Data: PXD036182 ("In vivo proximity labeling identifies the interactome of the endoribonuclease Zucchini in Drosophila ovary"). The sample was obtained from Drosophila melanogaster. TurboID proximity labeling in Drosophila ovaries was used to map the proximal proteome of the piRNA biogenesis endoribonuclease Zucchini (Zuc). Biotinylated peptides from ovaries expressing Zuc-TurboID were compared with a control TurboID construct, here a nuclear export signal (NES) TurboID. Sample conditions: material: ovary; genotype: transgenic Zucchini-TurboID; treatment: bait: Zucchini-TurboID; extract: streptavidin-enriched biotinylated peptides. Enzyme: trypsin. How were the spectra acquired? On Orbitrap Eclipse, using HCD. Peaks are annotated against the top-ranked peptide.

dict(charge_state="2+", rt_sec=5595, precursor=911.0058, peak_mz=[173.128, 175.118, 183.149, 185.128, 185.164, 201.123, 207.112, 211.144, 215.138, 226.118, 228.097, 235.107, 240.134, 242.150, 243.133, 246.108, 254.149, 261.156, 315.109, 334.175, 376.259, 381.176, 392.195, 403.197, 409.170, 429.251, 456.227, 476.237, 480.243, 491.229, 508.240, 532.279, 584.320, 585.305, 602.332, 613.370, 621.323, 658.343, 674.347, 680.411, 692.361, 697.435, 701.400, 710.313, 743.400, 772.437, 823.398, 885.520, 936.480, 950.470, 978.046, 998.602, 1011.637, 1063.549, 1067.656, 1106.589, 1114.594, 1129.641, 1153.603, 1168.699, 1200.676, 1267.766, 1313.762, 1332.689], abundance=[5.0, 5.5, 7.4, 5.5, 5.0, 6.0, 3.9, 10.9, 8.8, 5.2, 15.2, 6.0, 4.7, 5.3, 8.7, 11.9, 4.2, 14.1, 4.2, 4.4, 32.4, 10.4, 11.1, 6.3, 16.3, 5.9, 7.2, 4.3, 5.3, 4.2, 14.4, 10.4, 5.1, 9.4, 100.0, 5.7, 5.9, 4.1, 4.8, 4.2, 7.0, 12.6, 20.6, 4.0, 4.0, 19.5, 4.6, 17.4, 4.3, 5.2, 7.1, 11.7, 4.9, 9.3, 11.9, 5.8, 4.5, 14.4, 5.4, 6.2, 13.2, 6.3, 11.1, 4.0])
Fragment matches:
m/z 261.156: y2
m/z 392.195: y3
m/z 602.332: y5
m/z 701.400: y6
m/z 772.437: y7
m/z 885.520: y8
m/z 998.602: y9
m/z 1129.641: y10
m/z 1200.676: y11
m/z 1313.762: y12
m/z 246.108: b3
m/z 409.170: b4
m/z 508.240: b5
m/z 621.323: b6
m/z 692.361: b7
m/z 823.398: b8
m/z 936.480: b9
m/z 585.305: y5-NH3
m/z 228.097: b3-H2O
m/z 674.347: b7-H2O
m/z 381.176: a4
m/z 480.243: a5
m/z 183.149: int(PL-CO)
m/z 185.128: int(IA)
m/z 207.112: int(AY-CO)
m/z 211.144: int(PL)
m/z 235.107: int(AY)
m/z 334.175: int(AYV)
m/z 429.251: int(IAML)
m/z 456.227: int(PLMN)
Rank 1: SSAYVIAMLLAVPLMNK (prob. 99%)
Modified residues: none
Chemical formula: C83H141N19O22S2
Bond coverage: 12 of 16
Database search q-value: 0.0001
Measured neutral mass: 1819.997 Da
Residues the ladder does not order: S1-A3, P13-L14, N16-K17